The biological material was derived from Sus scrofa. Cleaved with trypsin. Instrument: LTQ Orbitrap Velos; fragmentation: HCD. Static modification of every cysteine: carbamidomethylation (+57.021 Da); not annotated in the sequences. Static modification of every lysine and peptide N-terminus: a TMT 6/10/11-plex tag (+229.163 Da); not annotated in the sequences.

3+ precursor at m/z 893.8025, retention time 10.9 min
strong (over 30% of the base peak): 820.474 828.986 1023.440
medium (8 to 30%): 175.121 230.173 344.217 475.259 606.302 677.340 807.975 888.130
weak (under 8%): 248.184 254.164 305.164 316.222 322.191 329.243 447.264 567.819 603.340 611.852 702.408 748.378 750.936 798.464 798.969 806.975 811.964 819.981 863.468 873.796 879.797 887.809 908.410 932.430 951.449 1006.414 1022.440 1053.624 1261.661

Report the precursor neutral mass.
That works out to 2678.386 Da: (m/z − 1.00728) × 3.

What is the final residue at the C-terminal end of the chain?
R (arginine).

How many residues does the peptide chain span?
Residue count: 21.

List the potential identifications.
NMMAACDPRHGRYLTVAAIFR (99%)

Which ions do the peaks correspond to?
828.99 is y14 2+, 1023.44 is b7, 820.47 is y14-NH3 2+, 888.13 is p-NH3 3+, 175.12 is y1, 230.17 is intact tag, 344.22 is b1, 475.26 is b2, 606.30 is b3, 677.34 is b4, 748.38 is b5, 702.41 is y12 2+, 254.16 is internal PR, 447.26 is a2, 819.98 is y14-H2O 2+, 305.16 is y2-NH3, 1053.62 is y9, 316.22 is a1, 1006.41 is b7-NH3, 908.41 is b6, 322.19 is y2

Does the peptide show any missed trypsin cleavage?
Missed after R9 and R12; count 2.

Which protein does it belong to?
Tubulin, beta 2B class IIb (TUBB2B, A0A287AZ37), residues 406 to 426 (other genes whose proteins hold it: 22).

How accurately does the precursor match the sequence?
The calculated m/z equals 893.7926; accordingly, the error equals +11.1 ppm.